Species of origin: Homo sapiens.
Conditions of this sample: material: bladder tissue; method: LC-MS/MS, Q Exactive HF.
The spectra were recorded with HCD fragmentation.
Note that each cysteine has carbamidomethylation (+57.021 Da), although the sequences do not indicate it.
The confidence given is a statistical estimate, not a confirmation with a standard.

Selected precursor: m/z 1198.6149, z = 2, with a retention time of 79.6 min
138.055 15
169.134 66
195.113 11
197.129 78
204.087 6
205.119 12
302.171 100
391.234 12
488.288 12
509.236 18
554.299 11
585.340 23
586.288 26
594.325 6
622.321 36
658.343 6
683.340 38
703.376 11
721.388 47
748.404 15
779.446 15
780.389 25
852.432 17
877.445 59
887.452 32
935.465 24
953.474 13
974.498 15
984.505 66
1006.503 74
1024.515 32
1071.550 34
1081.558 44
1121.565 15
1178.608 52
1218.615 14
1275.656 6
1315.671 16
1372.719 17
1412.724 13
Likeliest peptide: EELHLVMTAPPPPPPPVYEPVS
Reliability: 0.99
Alternatives: -
PTMs: none
Bond coverage: 13 of 21
Observed mass: 2395.215 Da
Stretches of unproven order: E1-H4, P15-E19, V21-S22
Peak assignments:
m/z 302.171: y(3)+
m/z 197.129: internal-PV
m/z 1006.503: b(9)-H2O+
m/z 984.505: y(9)+
m/z 169.134: internal-PV-CO
m/z 1178.608: y(11)+
m/z 721.388: b(6)+
m/z 1081.558: y(10)+
m/z 683.340: internal-PPPVYE
m/z 622.321: b(5)+
m/z 1024.515: b(9)+
m/z 887.452: y(8)+
m/z 586.288: internal-PPVYE
m/z 935.465: b(8)-H2O+
m/z 585.340: internal-PPPPPV
m/z 509.236: b(4)+
m/z 852.432: b(7)+
m/z 1372.719: y(13)+
m/z 1315.671: b(12)+
m/z 974.498: b(18)-H2O++
m/z 1121.565: b(10)+
m/z 1218.615: b(11)+
m/z 953.474: b(8)+
m/z 1412.724: b(13)+
m/z 488.288: internal-PPPPV
m/z 391.234: internal-PPPV
m/z 205.119: y(2)+
m/z 703.376: b(6)-H2O+
m/z 195.113: internal-PP
m/z 554.299: internal-PPPVY
m/z 594.325: a(5)+
m/z 1275.656: y(12)+
m/z 658.343: b(12)++